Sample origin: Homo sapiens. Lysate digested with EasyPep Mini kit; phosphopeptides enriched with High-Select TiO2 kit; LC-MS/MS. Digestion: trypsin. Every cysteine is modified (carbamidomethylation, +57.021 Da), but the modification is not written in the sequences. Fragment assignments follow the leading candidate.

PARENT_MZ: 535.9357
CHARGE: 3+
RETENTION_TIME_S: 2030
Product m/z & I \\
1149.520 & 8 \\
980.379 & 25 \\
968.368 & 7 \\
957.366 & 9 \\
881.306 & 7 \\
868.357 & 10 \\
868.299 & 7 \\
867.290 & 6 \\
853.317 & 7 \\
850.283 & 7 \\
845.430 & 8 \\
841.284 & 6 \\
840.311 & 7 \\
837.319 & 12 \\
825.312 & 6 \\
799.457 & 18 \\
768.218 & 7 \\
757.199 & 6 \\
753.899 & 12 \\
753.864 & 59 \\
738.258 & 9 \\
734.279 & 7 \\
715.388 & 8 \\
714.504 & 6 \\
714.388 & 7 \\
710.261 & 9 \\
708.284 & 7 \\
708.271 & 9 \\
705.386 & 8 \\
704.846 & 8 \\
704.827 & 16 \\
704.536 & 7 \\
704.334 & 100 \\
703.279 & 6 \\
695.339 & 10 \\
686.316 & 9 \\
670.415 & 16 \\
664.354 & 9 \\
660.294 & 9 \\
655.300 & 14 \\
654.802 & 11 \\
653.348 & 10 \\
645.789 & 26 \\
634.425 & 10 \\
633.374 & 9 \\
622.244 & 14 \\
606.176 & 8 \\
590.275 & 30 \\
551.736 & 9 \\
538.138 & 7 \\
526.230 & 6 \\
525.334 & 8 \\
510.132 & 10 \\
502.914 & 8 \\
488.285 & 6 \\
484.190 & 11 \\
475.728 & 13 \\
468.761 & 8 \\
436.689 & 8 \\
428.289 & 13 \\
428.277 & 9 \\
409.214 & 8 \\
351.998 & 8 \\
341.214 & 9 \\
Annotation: y4 = 428.289; y6 +EL = 670.415; y7 +E = 799.457; y8^2 +H = 468.761; y9^2 +Y[Phospho] = 590.275; y10^2 +E = 654.802; y11^2 +V = 704.334; y12^2 +V = 753.864; y12^3 = 502.914; y10-18^2 = 645.789; y10^2 iso1 = 655.300
Candidate: VVVEY[Phospho]HEELPALK
Match probability: 99%
Modifications: phosphorylation on Y5
Chemical formula: C71H113N16O24P
Theoretical neutral mass: 1604.7851 Da
Bond coverage: 8 of 12
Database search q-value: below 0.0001
Measured neutral mass: 1604.785 Da